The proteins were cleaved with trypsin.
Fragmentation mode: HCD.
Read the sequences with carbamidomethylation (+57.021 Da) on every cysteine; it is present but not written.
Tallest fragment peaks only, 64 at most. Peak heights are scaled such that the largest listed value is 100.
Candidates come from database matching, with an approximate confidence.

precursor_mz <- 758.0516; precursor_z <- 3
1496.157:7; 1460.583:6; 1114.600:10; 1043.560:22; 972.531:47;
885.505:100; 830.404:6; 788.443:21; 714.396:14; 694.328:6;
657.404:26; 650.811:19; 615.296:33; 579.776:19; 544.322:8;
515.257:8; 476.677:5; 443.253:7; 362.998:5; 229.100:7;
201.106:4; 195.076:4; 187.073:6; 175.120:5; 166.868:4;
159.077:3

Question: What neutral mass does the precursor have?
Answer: 2271.133 Da. Working: subtract the proton mass 1.00728 from the m/z, then multiply by 3.

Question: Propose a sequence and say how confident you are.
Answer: {"RKGKEDEGEEAASPMLQIQR": "high"}

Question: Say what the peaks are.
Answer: {"AS internal": 159.077, "y1": 175.120, "EG internal": 187.073, "PM-28 internal": 201.106, "PM internal": 229.100, "y7^2+": 443.253, "b9^2+": 515.257, "y4": 544.322, "b10^2+": 579.776, "b11^2+": 615.296, "b12^2+": 650.811, "y5": 657.404, "b13^2+": 694.328, "b6": 714.396, "y6": 788.443, "y7": 885.505, "y8": 972.531, "y9": 1043.560, "y10": 1114.600}

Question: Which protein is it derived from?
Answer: Cytoplasmic dynein 1 heavy chain 1 (DYNC1H1, Q14204), residues 2398 to 2417.

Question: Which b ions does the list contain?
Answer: b6, b9, b10, b11, b12 and b13.

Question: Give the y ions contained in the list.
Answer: y1, y4, y5, y6, y7, y8, y9 and y10.